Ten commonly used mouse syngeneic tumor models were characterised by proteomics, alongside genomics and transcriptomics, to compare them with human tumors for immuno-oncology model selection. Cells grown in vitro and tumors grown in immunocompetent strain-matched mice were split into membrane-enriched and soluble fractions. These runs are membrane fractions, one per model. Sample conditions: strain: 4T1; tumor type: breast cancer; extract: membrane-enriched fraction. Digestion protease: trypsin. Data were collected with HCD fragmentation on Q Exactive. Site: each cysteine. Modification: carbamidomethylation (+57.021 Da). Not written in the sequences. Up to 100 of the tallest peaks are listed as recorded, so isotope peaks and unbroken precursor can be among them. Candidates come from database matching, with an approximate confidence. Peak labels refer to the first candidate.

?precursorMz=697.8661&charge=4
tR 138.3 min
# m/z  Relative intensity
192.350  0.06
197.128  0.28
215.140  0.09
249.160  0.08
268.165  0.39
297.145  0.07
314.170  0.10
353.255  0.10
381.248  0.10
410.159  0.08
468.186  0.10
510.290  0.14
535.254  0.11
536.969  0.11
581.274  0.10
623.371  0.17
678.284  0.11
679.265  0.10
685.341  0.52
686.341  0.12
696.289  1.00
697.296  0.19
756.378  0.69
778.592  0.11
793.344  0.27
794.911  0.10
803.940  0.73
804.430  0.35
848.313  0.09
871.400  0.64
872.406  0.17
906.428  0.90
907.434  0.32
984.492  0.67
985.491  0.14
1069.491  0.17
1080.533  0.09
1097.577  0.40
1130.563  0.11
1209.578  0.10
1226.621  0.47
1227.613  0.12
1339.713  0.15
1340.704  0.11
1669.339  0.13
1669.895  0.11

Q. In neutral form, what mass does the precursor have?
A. Neutral mass = 4 × (m/z − 1.00728) = 2787.435 Da.

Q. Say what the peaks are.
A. 685.34 -> y5+ | 756.38 -> y6+ +A | 871.40 -> y7+ +D | 984.49 -> y8+ +L | 1097.58 -> y9+ +L | 1226.62 -> y10+ +E | 1339.71 -> y11+ +L | 803.94 -> y14++ +PVA | 468.19 -> b4+ | 581.27 -> b5+ +L | 793.34 -> b7+ +DP | 906.43 -> b8+ +I | 1069.49 -> b9+ +Y | 535.25 -> b9++ | 1080.53 -> y9-NH3+ | 1209.58 -> y10-NH3+ | 678.28 -> b6-H2O+ | 679.27 -> b6-NH3+ | 197.13 -> int(PV) | 215.14 -> int(TL) | 268.17 -> int(PVA) | 314.17 -> int(ALE) | 381.25 -> int(LPVA) | 510.29 -> int(PVALE) | 686.34 -> y5+ isotope | 872.41 -> y7+ isotope | 907.43 -> b8+ isotope | 985.49 -> y8+ isotope

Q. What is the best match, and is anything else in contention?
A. NHDTLDPIYLPVALELLDAPEHFR (0.99)

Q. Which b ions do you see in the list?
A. b4, b5, b7, b8 and b9.

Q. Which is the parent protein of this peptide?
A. Transmembrane protein 132A (Tmem132a, Q922P8), residues 33 to 56.

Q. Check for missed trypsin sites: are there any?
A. None were missed.

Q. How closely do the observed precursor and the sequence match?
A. We calculate m/z 697.8631, so the error is +4.3 ppm.